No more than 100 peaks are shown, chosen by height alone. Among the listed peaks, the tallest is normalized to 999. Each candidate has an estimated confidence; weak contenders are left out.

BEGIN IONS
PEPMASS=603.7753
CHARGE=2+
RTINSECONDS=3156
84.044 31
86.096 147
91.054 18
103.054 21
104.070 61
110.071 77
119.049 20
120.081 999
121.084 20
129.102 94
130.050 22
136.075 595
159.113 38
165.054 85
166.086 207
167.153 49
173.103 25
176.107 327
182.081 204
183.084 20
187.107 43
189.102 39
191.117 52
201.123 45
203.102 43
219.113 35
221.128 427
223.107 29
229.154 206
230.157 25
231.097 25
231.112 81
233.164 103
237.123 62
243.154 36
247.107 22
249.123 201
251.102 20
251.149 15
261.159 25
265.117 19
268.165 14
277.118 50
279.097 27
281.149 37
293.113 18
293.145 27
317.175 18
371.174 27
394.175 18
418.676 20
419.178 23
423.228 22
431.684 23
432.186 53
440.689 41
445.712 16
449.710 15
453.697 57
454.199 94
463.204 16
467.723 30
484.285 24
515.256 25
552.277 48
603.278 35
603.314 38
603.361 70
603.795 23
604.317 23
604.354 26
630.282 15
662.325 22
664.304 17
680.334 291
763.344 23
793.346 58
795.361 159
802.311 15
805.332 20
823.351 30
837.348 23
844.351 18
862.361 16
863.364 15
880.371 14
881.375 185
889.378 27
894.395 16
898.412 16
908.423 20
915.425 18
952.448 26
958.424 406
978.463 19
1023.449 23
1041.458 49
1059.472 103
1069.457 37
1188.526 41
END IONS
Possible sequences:
  FTYDQRTEF [0.99]
Modifications: none
Calculated monoisotopic mass: 1205.5353 Da
Bonds covered: 6 of 8
Protein's organism: Homo sapiens
Precursor neutral mass: 1205.536 Da
Order taken from the database: R6-E8
Fragment ions:
ion	m/z
y1	166.086
y4	552.277
y5	680.334
y6	795.361
y7	958.424
y8	1059.472
b2	249.123
b8	1041.458
y2-H2O	277.118
y5-H2O	662.325
b2-H2O	231.112
b3-H2O	394.175
b8-H2O	1023.449
a2	221.128
int. TE-CO	203.102
int. TE	231.097
int. TY-CO	237.123
int. TY-H2O	247.107
int. YD-CO	251.102
int. TY	265.117
int. YD	279.097
int. QRTE	515.256
immonium E-H2O	84.044
immonium F	120.081
immonium Y	136.075
immonium F isotope	121.084

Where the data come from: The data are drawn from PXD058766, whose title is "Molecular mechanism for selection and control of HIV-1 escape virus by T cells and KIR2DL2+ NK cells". Organisms in this study: Homo sapiens and Human immunodeficiency virus 1. Sample details: strain: CD4.221-C*12:02; material: B lymphoblastoid cells; treatment: HIV-1 NL4-3 infection; genotype: virus wild type; time: 3 days post infection; extract: HLA class I peptides (W6/32 immunoprecipitation); fraction: odd fraction pool. Protease treatment was omitted before the peptides were measured. Spectra from Q Exactive HF.